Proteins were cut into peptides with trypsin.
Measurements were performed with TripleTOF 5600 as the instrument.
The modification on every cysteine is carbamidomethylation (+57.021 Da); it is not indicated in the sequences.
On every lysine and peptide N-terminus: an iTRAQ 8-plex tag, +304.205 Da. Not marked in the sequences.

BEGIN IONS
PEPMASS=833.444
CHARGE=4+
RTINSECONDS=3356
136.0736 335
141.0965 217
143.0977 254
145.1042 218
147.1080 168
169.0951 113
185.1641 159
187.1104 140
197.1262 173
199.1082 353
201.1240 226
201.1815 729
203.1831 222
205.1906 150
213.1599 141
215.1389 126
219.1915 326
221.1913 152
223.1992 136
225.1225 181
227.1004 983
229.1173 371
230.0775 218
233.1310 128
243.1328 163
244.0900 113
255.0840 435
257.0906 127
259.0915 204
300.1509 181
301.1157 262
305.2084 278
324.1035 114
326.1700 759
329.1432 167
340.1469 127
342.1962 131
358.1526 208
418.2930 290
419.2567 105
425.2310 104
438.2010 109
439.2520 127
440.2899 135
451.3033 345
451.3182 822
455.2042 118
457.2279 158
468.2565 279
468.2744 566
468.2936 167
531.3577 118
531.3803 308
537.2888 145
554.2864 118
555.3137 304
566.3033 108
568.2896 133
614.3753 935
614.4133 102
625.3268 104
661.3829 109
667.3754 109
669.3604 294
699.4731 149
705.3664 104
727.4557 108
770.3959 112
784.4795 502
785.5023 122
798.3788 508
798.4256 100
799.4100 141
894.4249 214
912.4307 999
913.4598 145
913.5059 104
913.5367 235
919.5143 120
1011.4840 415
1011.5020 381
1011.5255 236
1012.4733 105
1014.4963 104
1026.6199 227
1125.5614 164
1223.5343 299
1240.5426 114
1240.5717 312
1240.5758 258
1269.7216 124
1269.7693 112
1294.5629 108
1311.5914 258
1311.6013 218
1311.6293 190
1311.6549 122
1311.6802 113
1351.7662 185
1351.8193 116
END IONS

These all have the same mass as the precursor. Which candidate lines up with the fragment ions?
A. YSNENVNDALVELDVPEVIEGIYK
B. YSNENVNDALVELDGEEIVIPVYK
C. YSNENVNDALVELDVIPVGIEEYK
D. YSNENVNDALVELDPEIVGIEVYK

Option A. Count the b and y ions that match: 16 for A, 11 for B, 12 for C and 11 for D.

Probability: 99%
Fragment matches: immonium Y at 136.0736, NDA internal at 301.1157, VPE internal at 326.1700, VND internal at 329.1432, PEVI internal at 439.2520, y1 at 451.3182, VELD internal at 457.2279, b1 at 468.2744, b2-H2O at 537.2888, b2 at 555.3137, y2 at 614.3753, y9-H2O 2+ at 667.3754, b3 at 669.3604, y3 at 727.4557, a4 at 770.3959, y4 at 784.4795, b4 at 798.3788, b5-H2O at 894.4249, b5 at 912.4307, y5 at 913.5367, b6 at 1011.5020, y6 at 1026.6199, b7 at 1125.5614, b8-NH3 at 1223.5343, b8 at 1240.5758, b9-NH3 at 1294.5629, b9 at 1311.6013, y9 at 1351.7662